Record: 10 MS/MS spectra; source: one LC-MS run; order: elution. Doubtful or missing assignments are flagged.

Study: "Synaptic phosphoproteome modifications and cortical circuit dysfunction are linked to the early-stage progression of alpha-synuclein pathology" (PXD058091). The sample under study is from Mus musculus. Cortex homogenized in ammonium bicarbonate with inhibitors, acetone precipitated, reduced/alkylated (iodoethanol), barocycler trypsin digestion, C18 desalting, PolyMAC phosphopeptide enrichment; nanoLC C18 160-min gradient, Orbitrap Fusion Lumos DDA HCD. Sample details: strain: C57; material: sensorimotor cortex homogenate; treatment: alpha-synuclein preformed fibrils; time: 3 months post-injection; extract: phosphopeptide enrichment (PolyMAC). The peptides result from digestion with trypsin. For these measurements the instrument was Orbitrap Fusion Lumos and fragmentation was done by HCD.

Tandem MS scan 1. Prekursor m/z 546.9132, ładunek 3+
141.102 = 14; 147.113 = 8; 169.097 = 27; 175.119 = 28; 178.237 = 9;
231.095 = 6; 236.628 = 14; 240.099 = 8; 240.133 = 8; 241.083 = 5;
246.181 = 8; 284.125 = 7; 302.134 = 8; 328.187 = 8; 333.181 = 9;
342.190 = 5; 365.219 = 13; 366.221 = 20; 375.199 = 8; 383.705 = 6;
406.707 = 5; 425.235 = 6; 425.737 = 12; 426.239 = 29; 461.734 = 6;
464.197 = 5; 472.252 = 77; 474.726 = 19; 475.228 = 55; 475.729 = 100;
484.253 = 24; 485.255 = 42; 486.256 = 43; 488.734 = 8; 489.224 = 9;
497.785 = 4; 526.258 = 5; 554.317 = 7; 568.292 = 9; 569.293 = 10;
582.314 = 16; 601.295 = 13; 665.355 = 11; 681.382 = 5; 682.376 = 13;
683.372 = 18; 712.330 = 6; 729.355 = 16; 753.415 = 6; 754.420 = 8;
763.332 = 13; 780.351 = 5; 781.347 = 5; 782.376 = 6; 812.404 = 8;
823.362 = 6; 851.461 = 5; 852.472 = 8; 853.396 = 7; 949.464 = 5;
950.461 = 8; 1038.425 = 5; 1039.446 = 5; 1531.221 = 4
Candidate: WRGS[Phospho]LTEQEPAER
Reliability: 0.98
Chemical formula: C66H104N21O26P; Error: -1.3 ppm; Cleavages seen: 6 of 12; Taxon: Mus musculus
Fragment ions: y1 at 175.119 | y4²⁺ at 236.628 | b6-H3PO4²⁺ at 342.190 | y3 at 375.199 | b7-H3PO4²⁺ at 406.707 | y4 at 472.252 | b5-H3PO4 at 582.314 | y5 at 601.295 | b6-H3PO4 at 683.372 | y6-NH3 at 712.330 | y6 at 729.355 | b6-H2O at 763.332 | b6 at 781.347 | b7-H3PO4 at 812.404

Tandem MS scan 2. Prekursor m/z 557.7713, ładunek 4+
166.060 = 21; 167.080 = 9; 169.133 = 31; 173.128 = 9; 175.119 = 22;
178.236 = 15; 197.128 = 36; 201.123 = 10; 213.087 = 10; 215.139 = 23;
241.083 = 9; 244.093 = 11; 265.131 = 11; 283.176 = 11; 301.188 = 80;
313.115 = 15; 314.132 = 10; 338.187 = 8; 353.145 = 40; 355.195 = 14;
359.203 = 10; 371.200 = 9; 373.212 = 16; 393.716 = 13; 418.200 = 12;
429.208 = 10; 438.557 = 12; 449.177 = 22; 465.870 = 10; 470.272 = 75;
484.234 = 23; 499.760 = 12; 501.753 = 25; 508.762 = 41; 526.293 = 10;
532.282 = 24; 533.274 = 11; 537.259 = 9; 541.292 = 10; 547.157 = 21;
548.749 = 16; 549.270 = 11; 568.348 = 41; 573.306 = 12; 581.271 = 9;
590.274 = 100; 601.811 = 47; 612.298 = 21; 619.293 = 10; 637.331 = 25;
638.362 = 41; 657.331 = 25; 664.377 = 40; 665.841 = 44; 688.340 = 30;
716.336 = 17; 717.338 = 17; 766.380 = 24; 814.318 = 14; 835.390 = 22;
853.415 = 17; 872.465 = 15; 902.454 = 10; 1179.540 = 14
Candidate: VPSAPGQESPVPDTKST[Phospho]PPTR
Reliability: 0.60
Competing matches: VPSAPGQESPVPDTKS[Phospho]TPPTR [0.25]; VPSAPGQESPVPDT[Phospho]KSTPPTR [0.10]
Positional isomers that this scan does not fully resolve.
Taxon: Mus musculus
Fragment ions under the best match: a2 at 169.133 | y1 at 175.119 | b2 at 197.128 | ESP internal at 314.132 | b4 at 355.195 | y4 at 470.272 | y8²⁺ at 484.234 | precursor-H3PO4⁴⁺ at 533.274 | y10-H3PO4²⁺ at 541.292 | y10-H2O²⁺ at 581.271 | y10²⁺ at 590.274 | b7 at 637.331 | y12²⁺ at 688.340 | b8 at 766.380 | b9-H2O at 835.390 | b9 at 853.415 | y10 at 1179.540

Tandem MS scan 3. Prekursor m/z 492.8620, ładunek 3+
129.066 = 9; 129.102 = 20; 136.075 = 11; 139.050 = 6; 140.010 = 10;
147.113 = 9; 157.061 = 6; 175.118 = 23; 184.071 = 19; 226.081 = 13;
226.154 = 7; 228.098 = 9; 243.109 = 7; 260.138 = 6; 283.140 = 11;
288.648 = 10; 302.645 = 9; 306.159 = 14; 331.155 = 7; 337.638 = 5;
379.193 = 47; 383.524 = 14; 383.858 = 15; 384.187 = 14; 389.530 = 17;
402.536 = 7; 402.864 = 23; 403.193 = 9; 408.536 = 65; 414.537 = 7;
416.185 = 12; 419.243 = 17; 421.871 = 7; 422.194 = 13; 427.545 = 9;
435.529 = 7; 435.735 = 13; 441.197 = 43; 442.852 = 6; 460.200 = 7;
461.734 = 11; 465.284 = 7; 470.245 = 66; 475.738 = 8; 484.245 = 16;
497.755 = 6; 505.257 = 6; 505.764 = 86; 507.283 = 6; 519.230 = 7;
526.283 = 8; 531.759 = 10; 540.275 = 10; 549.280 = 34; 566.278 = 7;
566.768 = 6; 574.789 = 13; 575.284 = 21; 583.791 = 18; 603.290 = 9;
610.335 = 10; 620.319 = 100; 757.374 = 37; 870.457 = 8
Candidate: GGS[Phospho]SAS[Phospho]LHNSLMR
Reliability: 0.95
Chemical formula: C52H91N19O25P2S; Error: +0.8 ppm; Cleavages seen: 7 of 12; Taxon: Mus musculus
Fragment ions: y1 at 175.118 | b3-H3PO4 at 184.071 | y2 at 306.159 | y6²⁺ at 379.193 | y3 at 419.243 | y7²⁺ at 435.735 | precursor-H3PO4³⁺ at 460.200 | y8-H3PO4²⁺ at 470.245 | y9-H3PO4²⁺ at 505.764 | y8²⁺ at 519.230 | y10-H3PO4²⁺ at 549.280 | y5-NH3 at 603.290 | y5 at 620.319 | y6 at 757.374 | y7 at 870.457

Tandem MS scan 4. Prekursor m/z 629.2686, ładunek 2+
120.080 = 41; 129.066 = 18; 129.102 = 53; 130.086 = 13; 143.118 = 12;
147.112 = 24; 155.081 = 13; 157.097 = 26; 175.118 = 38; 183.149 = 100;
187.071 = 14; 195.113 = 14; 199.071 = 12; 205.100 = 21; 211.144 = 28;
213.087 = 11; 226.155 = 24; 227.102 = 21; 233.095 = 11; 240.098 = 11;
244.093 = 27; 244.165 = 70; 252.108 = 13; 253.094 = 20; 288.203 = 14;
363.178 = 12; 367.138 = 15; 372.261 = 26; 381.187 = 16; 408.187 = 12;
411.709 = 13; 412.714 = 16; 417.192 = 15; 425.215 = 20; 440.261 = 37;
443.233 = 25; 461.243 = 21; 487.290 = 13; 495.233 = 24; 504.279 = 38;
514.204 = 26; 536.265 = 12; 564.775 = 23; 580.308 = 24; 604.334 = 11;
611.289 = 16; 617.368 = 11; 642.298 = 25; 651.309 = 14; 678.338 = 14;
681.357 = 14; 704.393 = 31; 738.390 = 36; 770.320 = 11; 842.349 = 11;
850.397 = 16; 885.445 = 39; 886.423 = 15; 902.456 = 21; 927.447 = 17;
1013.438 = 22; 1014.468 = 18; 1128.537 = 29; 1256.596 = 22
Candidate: EQS[Phospho]ESLSELR
Reliability: 0.90
Chemical formula: C47H81N14O24P; Error: -4.7 ppm; Cleavages seen: 5 of 9; Taxon: Mus musculus
Fragment ions: y1 at 175.118 | b2-H2O at 240.098 | y2 at 288.203 | y4 at 504.279 | y5 at 617.368 | y6 at 704.393 | y8-H3PO4 at 902.456

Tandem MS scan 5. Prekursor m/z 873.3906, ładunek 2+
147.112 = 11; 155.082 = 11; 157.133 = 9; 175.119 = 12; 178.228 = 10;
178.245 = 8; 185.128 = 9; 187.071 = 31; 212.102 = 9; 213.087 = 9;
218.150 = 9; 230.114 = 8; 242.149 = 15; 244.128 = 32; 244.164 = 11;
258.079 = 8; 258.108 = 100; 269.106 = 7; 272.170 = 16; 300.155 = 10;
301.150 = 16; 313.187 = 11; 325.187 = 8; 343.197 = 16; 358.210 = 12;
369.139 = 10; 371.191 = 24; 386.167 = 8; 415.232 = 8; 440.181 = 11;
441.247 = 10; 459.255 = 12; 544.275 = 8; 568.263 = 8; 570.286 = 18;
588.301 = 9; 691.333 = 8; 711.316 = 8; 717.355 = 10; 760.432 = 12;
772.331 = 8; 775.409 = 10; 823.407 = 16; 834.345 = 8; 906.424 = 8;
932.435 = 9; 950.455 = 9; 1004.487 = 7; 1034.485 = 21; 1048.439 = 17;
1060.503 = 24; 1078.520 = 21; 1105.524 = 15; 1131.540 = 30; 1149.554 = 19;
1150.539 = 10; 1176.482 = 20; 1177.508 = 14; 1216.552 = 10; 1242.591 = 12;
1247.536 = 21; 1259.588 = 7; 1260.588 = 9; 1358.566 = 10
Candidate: ADALQAGASQFETS[Phospho]AAK
Reliability: 0.85
Competing matches: ADALQAGASQFET[Phospho]SAAK [0.10]
Positional isomers that this scan does not fully resolve.
Chemical formula: C70H113N20O30P; Error: -0.2 ppm; Cleavages seen: 9 of 16
Fragment ions under the best match: y1 at 147.112 | AL-CO internal at 157.133 | AL internal at 185.128 | b2 at 187.071 | y2 at 218.150 | a3 at 230.114 | LQ internal at 242.149 | b3 at 258.108 | DAL internal at 300.155 | ALQ internal at 313.187 | a4 at 343.197 | y4-H3PO4 at 358.210 | b4 at 371.191 | y5-H3PO4 at 459.255 | b6 at 570.286 | y6-H3PO4 at 588.301 | y9-H3PO4 at 950.455 | y9 at 1048.439 | b11 at 1060.503 | y11-H3PO4 at 1078.520 | y12-H3PO4 at 1149.554 | y11 at 1176.482 | y12 at 1247.536 | y13-NH3 at 1358.566

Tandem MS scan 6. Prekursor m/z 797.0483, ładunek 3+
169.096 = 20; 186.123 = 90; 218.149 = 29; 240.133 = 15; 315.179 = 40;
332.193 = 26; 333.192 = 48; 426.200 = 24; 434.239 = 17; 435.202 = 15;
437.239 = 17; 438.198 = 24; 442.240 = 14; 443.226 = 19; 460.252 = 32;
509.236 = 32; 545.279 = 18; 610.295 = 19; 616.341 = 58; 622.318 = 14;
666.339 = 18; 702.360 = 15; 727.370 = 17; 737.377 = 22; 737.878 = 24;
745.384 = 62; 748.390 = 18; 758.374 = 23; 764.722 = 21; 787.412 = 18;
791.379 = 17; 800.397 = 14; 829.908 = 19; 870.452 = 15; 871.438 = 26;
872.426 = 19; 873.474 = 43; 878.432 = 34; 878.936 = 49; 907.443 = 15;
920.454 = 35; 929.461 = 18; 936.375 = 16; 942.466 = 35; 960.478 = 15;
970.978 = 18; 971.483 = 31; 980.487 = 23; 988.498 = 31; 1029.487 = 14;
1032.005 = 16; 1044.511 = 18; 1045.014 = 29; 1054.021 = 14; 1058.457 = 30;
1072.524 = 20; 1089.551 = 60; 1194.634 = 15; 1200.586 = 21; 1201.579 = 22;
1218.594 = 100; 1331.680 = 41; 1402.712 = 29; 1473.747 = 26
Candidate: GKFTTS[Phospho]DVAAIETDKEGVQNAK
Reliability: 0.95
Chemical formula: C98H162N27O40P; Error: +0.9 ppm; Cleavages seen: 15 of 21; Taxon: Mus musculus
Fragment ions: b2-NH3 at 169.096 | b2 at 186.123 | y2 at 218.149 | b3-H2O at 315.179 | y3 at 332.193 | b3 at 333.192 | b4 at 434.239 | y8²⁺ at 437.239 | y4-H2O at 442.240 | y4-NH3 at 443.226 | y4 at 460.252 | y10²⁺ at 545.279 | y6 at 616.341 | y12²⁺ at 666.339 | y7-H2O at 727.370 | y14²⁺ at 737.377 | y14²⁺ iso1 at 737.878 | y7 at 745.384 | precursor-NH3³⁺ at 791.379 | y8 at 873.474 | y17-H3PO4²⁺ at 878.936 | y18-H3PO4²⁺ at 929.461 | b10-H3PO4 at 960.478 | y9-NH3 at 971.483 | b19-H3PO4²⁺ at 980.487 | y9 at 988.498 | b19²⁺ at 1029.487 | b10 at 1058.457 | y10-NH3 at 1072.524 | y10 at 1089.551 | y11-H2O at 1200.586 | y11-NH3 at 1201.579 | y11 at 1218.594 | y12 at 1331.680 | y13 at 1402.712 | y14 at 1473.747

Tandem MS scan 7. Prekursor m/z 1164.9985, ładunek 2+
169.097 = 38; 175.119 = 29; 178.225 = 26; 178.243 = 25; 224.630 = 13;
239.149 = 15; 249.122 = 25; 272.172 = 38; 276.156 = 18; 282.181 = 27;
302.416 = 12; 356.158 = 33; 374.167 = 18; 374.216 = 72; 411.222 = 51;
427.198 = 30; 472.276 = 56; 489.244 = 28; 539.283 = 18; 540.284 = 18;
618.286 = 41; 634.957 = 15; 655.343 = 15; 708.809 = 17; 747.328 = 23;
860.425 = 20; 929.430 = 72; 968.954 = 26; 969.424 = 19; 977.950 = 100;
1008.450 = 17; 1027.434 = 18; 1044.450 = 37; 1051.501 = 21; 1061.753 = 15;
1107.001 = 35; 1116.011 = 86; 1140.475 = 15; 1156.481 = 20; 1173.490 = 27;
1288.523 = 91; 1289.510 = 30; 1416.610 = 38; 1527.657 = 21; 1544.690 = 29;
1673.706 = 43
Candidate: EFPALEQKDEDS[Phospho]LEEDAQR
Reliability: 0.99
Chemical formula: C94H146N25O42P; Error: +1.3 ppm; Cleavages seen: 5 of 18; Taxon: Mus musculus
Fragment ions: PA internal at 169.097 | y1 at 175.119 | a2 at 249.122 | PAL internal at 282.181 | b3-H2O at 356.158 | y3 at 374.216 | PALE internal at 411.222 | b4-H2O at 427.198 | y4 at 489.244 | PALEQ internal at 539.283 | b5-H2O at 540.284 | y5 at 618.286 | y6 at 747.328 | y8-H3PO4 at 929.430 | y17-H3PO4²⁺ at 977.950 | precursor-H3PO4²⁺ at 1116.011 | precursor-NH3²⁺ at 1156.481 | y11-H3PO4 at 1288.523 | y13-H3PO4 at 1544.690

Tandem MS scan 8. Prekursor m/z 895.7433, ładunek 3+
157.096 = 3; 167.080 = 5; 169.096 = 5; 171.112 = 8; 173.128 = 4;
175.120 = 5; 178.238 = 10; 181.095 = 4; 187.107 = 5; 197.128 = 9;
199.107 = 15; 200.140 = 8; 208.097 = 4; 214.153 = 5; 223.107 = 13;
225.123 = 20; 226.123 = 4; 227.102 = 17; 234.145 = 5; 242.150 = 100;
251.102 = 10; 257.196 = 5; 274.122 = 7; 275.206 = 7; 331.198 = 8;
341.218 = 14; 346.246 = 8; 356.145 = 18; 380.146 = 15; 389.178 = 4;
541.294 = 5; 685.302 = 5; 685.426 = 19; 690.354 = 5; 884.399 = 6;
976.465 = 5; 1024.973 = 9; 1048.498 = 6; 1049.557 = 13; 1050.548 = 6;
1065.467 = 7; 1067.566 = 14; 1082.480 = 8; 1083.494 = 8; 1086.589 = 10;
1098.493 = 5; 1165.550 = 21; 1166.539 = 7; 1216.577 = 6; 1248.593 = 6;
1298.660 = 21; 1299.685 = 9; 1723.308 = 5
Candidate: LQVPTPEEMSNLT[Phospho]PESS[Phospho]PELAKK
Reliability: 0.60
Competing matches: LQVPTPEEMSNLT[Phospho]PES[Phospho]SPELAKK [0.15]; LQVPTPEEMS[Phospho]NLTPESS[Phospho]PELAKK [0.10]
Positional isomers that this scan does not fully resolve.
Fragment ions under the best match: PT-CO internal at 171.112 | PT-H2O internal at 181.095 | VP internal at 197.128 | PT internal at 199.107 | AK internal at 200.140 | a2 at 214.153 | b2-NH3 at 225.123 | b2-NH3 iso1 at 226.123 | PE internal at 227.102 | b2 at 242.150 | y2-H2O at 257.196 | y2 at 275.206 | b3 at 341.218 | y3 at 346.246 | PEE internal at 356.145 | y6 at 685.426 | y18-H3PO4²⁺ at 1024.973 | y10-H3PO4 at 1067.566 | y10 at 1165.550 | y11-H3PO4 at 1248.593

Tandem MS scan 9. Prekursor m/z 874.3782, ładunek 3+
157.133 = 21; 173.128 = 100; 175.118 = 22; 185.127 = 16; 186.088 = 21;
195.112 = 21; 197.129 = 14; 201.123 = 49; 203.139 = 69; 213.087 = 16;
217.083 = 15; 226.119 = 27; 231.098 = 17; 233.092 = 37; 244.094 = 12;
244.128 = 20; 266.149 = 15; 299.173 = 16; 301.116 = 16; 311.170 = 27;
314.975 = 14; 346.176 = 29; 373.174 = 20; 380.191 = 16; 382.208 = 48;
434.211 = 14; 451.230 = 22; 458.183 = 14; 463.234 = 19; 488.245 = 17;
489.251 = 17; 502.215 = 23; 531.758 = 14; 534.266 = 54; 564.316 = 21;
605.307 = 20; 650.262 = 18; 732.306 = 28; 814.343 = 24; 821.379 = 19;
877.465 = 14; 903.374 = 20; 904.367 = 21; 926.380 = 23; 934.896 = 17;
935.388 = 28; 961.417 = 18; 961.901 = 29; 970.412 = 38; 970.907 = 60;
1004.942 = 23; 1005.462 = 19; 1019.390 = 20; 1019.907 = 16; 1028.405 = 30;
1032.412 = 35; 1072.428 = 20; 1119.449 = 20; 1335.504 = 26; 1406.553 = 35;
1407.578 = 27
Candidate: DKEETEGNESSEATS[Phospho]PVNAIYSLA
Reliability: 0.85
Chemical formula: C105H166N27O49P; Error: +2.4 ppm; Cleavages seen: 11 of 23; Taxon: Mus musculus
Fragment ions: y2-H2O at 185.127 | y2 at 203.139 | b2-H2O at 226.119 | b2 at 244.128 | NAI internal at 299.173 | EGN internal at 301.116 | PVN internal at 311.170 | b3 at 373.174 | PVNA internal at 382.208 | b4 at 502.215 | b6 at 732.306 | b8 at 903.374 | b19-H2O²⁺ at 1019.390 | b19-NH3²⁺ at 1019.907 | b19²⁺ at 1028.405 | b9 at 1032.412 | b10 at 1119.449 | b12 at 1335.504 | b13 at 1406.553

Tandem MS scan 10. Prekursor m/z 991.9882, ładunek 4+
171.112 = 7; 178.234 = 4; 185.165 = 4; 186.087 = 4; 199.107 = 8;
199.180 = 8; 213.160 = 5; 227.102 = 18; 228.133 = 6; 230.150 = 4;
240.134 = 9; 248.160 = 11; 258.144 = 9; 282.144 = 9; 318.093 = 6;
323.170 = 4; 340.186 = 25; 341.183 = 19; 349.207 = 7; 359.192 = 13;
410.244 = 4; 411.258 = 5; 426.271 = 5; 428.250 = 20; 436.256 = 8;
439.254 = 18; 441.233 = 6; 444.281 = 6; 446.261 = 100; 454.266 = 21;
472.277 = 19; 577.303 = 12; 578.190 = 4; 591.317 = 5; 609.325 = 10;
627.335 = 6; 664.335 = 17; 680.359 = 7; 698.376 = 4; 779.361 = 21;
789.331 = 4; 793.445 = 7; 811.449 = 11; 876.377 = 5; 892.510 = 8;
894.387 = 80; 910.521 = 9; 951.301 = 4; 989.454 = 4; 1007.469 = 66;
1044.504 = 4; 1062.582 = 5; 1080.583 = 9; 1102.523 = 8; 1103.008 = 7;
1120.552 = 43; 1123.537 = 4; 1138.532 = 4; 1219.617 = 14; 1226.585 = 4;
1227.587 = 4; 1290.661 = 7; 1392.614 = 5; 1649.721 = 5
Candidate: LGSLTPEIVSTPSS[Phospho]PEEEDKSILNAAVLIDDSMPTTK
Reliability: 0.45
Competing matches: LGSLTPEIVST[Phospho]PSSPEEEDKSILNAAVLIDDSMPTTK [0.20]; LGSLTPEIVSTPS[Phospho]SPEEEDKSILNAAVLIDDSMPTTK [0.10]; LGSLTPEIVSTPSSPEEEDKS[Phospho]ILNAAVLIDDSMPTTK [0.10]
Positional isomers that this scan does not fully resolve.
Taxon: Mus musculus
Fragment ions under the best match: b2 at 171.112 | IV-CO internal at 185.165 | NA internal at 186.087 | TP internal at 199.107 | IV internal at 213.160 | PE internal at 227.102 | LN internal at 228.133 | a3 at 230.150 | b3-H2O at 240.134 | y2 at 248.160 | b3 at 258.144 | DDS internal at 318.093 | PEI internal at 340.186 | y3 at 349.207 | GSLT internal at 359.192 | y4-H2O at 428.250 | PEIV internal at 439.254 | LTPE internal at 441.233 | a5 at 444.281 | y4 at 446.261 | b5-H2O at 454.266 | b5 at 472.277 | y5 at 577.303 | PEIVST internal at 627.335 | y6 at 664.335 | b7-H2O at 680.359 | b7 at 698.376 | y7 at 779.361 | b8-H2O at 793.445 | b8 at 811.449 | y8-H2O at 876.377 | b9-H2O at 892.510 | y8 at 894.387 | b9 at 910.521 | y9-H2O at 989.454 | y9 at 1007.469 | b11-H2O at 1080.583 | y10 at 1120.552 | y11 at 1219.617 | y12 at 1290.661